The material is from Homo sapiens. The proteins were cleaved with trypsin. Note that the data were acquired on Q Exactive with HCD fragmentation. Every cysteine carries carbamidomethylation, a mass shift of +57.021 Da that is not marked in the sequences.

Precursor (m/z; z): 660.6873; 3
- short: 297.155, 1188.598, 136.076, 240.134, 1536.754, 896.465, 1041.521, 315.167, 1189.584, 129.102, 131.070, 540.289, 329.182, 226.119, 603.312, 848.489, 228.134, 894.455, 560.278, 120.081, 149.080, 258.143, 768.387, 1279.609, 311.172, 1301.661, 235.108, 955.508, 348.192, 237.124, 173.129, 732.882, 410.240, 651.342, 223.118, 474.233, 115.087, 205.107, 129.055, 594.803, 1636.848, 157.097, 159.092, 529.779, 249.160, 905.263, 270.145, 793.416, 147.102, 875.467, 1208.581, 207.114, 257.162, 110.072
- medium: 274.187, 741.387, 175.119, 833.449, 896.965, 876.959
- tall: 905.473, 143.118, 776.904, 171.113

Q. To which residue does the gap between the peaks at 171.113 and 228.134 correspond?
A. The gap is 57.021, which matches glycine (G), residue mass 57.021.

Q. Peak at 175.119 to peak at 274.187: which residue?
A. The spacing comes out at 99.068. That corresponds to valine (V), residue mass 99.068.

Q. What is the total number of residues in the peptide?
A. The peptide is 17 residues long.

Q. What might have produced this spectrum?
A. AVGSIAYLFFTNRHEVR (0.99)

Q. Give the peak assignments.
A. Imm-H (110.072); Imm-F (120.081); int. VG-CO (129.102); Imm-Y (136.076); a2+ (143.118); int. VG (157.097); b2+ (171.113); y1+ (175.119); int. AY-CO (207.114); b3+ (228.134); int. AY (235.108); int. GSI-H2O (240.134); y2-NH3+ (257.162); int. GSI (258.143); y2+ (274.187); b4-H2O+ (297.155); b4+ (315.167); int. GSIA (329.182); int. IAY (348.192); b5-H2O+ (410.240); y8++ (529.779); y4+ (540.289); y9-NH3++ (594.803); y9++ (603.312); y10-NH3++ (651.342); y11++ (741.387); y12-NH3++ (768.387); y12++ (776.904); y13++ (833.449); y14++ (876.959); y7-NH3+ (894.455); y15-H2O++ (896.465); y15-NH3++ (896.965); y15++ (905.473); y8-NH3+ (1041.521); y9-NH3+ (1188.598)

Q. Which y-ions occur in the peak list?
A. y1, y2, y4, y8, y9, y11, y12, y13, y14 and y15.

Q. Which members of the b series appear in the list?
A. b2, b3 and b4.

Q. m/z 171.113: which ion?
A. The peak at m/z 171.113 is b2+: the first 2 residues (AV), charge 1+.